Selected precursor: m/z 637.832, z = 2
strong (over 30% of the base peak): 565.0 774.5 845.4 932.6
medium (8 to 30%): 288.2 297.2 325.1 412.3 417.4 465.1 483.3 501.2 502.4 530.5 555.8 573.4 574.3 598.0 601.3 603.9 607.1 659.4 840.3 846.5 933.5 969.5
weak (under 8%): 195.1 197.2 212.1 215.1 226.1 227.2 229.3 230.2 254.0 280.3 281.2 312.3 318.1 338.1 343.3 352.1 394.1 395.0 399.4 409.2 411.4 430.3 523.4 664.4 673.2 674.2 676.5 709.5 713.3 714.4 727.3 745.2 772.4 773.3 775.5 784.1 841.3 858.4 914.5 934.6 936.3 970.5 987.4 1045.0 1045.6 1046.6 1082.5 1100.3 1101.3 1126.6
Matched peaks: 288.2 = y2; 417.4 = y3; 530.5 = y4; 659.4 = y5; 774.5 = y6; 845.4 = y7; 932.6 = y8; 1045.6 = y9; 523.4 = y9++; 230.2 = b3; 343.3 = b4; 430.3 = b5; 501.2 = b6; 858.4 = b9; 987.4 = b10; 399.4 = y3-H2O; 914.5 = y8-H2O; 565.0 = y10-H2O++; 212.1 = b3-H2O; 325.1 = b4-H2O; 412.3 = b5-H2O; 483.3 = b6-H2O; 969.5 = b10-H2O; 775.5 = y6 isotope; 846.5 = y7 isotope; 933.5 = y8 isotope; 1046.6 = y9 isotope
Proposed peptide: AGTLSADELELR
Conf.: 99%
PTMs: none
Molecular formula: C53H91N15O21
Calculated monoisotopic mass: 1273.6514 Da
Bonds covered: 8 of 11
Species: Bacillus subtilis
Measured neutral mass: 1273.649 Da
Peptide ends: one end was not made by the enzyme

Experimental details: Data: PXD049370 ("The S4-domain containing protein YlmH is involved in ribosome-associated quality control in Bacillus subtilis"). The material is from Bacillus subtilis subsp. subtilis str. 168. Recorded for this sample: strain: 168; material: cells; medium: LB; extract: anti-FLAG affinity pull-down, in-gel tryptic digest. Peptides were generated by digestion with trypsin. Instrument | Q Exactive Plus. Fragment masses are of low resolution, good to about 0.5 m/z.